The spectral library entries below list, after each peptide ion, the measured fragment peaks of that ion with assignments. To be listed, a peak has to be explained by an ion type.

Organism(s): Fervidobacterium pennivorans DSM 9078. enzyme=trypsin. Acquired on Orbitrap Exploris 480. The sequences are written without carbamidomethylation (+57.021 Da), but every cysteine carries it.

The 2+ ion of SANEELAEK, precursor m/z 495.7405
129.102 31 y1-H2O
130.086 8 y1-NH3
131.081 100 a2
147.112 16 y1
159.076 41 b2
216.098 6 internal NE-CO
244.093 12 internal NE
258.145 12 y2-H2O
276.156 9 y2
347.192 22 y3
373.133 10 internal NEE
460.276 18 y4
486.221 5 internal NEEL
571.304 4 y5-H2O
589.319 14 y5
700.357 4 y6-H2O
718.360 16 y6
815.376 13 y7-NH3
832.402 43 y7
886.415 5 y8-NH3
903.446 4 y8
How sure: 0.99

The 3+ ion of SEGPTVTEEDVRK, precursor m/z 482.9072
129.102 100 y1-H2O
189.087 46 a2
217.082 22 b2
238.117 9 internal GPT-H2O
256.128 11 internal GPT
402.281 14 y3
488.261 6 y8++
615.820 10 y11++
646.348 8 y5
775.393 16 y6
876.441 45 y7
975.508 10 y8
1076.562 10 y9
How sure: 0.99